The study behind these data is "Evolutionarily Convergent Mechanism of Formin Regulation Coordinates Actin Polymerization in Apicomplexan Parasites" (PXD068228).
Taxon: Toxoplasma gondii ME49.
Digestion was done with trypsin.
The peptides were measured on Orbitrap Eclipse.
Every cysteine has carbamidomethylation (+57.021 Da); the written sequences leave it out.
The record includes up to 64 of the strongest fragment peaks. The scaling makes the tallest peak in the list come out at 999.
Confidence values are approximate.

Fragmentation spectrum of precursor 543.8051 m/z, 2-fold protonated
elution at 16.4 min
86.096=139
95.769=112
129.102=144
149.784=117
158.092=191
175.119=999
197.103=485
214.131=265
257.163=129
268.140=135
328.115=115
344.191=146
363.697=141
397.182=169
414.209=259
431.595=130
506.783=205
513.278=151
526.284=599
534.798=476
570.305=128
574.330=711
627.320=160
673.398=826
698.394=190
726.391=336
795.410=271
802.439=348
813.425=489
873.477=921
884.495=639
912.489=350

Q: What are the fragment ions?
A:
- y1 +R, 175.119
- y6, 574.330
- y7 +V, 673.398
- y8 +E, 802.439
- y9 +A, 873.477
- b2 +GR, 214.131
- b4 +AE, 414.209
- b5 +V, 513.278
- b6 +G, 570.305
- b7 +G, 627.320
- b8 +V, 726.391
- b8²⁺, 363.697
- b9 +S, 813.425
- b10 +V, 912.489
- y1-NH3, 158.092
- y2-NH3, 257.163
- y3-NH3, 344.191
- y10-NH3²⁺, 506.783
- b2-NH3, 197.103
- b3-NH3, 268.140
- b4-NH3, 397.182
- b9-H2O, 795.410
- a8, 698.394
- a10, 884.495
- precursor-H2O²⁺, 534.798

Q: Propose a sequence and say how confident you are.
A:
1. GRAEVGGVSVR (0.99)

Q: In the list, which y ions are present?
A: y1, y6, y7, y8 and y9.

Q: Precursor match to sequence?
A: Calculated m/z 543.8044 implies an error of +1.4 ppm.

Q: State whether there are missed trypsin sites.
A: It contains 1, located after R2.

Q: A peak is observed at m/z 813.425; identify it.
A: m/z: 813.425 | Ion: b9 | Description: the first 9 residues (GRAEVGGVS), charge 1+